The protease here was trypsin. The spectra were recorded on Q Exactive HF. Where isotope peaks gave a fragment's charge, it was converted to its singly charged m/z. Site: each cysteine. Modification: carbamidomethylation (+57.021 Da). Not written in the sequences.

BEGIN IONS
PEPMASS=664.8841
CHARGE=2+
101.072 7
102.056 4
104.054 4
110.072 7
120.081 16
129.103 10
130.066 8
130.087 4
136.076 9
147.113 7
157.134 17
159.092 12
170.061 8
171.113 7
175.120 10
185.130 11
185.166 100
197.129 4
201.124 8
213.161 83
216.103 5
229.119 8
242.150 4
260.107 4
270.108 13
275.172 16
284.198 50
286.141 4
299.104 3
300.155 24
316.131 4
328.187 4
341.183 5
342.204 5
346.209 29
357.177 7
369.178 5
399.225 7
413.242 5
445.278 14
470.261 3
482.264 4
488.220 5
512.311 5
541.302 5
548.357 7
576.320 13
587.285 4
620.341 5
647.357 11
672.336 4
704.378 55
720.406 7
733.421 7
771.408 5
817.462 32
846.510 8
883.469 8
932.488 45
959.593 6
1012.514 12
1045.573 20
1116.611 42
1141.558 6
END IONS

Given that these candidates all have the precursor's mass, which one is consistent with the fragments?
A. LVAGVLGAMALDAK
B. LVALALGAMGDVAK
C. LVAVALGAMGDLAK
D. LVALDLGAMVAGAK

Option D. The counts of b and y ions that match are 5 for A, 6 for B, 5 for C and 14 for D.

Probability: 99%
Peak assignments:
  104.054 imm M
  129.103 y1-18
  130.087 y1-17
  147.113 y1
  157.134 int AL-28
  171.113 int VA
  185.130 int AL
  185.166 a2
  201.124 y2-17
  213.161 b2
  229.119 int LD
  242.150 int LGA
  260.107 int GAM
  275.172 y3
  284.198 b3
  286.141 int DLG
  300.155 int ALD
  342.204 int LDL
  346.209 y4
  357.177 int DLGA
  399.225 int VALD
  413.242 int ALDL
  445.278 y5
  512.311 b5
  576.320 y6
  647.357 y7
  704.378 y8
  817.462 y9
  932.488 y10
  1045.573 y11
  1116.611 y12